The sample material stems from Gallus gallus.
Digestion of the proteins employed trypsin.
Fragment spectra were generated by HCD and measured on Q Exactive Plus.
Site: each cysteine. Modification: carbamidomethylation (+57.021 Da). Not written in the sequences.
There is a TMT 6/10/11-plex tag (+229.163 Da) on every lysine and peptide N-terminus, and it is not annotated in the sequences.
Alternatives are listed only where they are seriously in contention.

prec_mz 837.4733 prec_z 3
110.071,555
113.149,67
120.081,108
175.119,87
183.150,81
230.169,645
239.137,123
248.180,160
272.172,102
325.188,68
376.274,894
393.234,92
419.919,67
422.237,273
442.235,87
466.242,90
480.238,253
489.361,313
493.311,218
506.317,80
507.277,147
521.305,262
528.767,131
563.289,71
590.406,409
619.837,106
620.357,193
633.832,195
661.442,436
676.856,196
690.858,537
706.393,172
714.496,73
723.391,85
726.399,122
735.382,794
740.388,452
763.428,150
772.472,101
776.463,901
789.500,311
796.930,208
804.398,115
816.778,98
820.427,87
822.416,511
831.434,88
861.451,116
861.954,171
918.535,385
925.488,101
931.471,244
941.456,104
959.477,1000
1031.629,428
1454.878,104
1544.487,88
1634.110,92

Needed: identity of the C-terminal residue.
That is lysine (K).

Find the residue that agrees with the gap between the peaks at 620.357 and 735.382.
It works out to 115.025, which fits asparagine (N) with deamidation (residue mass 115.027).

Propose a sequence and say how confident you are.
YNLN[Deamidated]SHPPLNVLEQATIK, 99%

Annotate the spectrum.
110.071 imm H, 230.169 cleaved tag, 325.188 int. PLN, 376.274 y1, 393.234 b1, 422.237 int. PPLN, 480.238 b6++, 489.361 y2, 507.277 b2, 521.305 int. PPLNV, 528.767 b7++, 590.406 y3, 620.357 b3, 633.832 b9++, 661.442 y4, 690.858 b10++, 735.382 b4, 740.388 b11++, 772.472 y5-NH3, 776.463 y12++, 789.500 y5, 796.930 b12++, 804.398 b5-H2O, 822.416 b5, 861.451 b13++, 861.954 b13++ isotope, 918.535 y6, 925.488 b14++, 941.456 b6-H2O, 959.477 b6, 1031.629 y7, 1454.878 y11

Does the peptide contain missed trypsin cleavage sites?
It has none.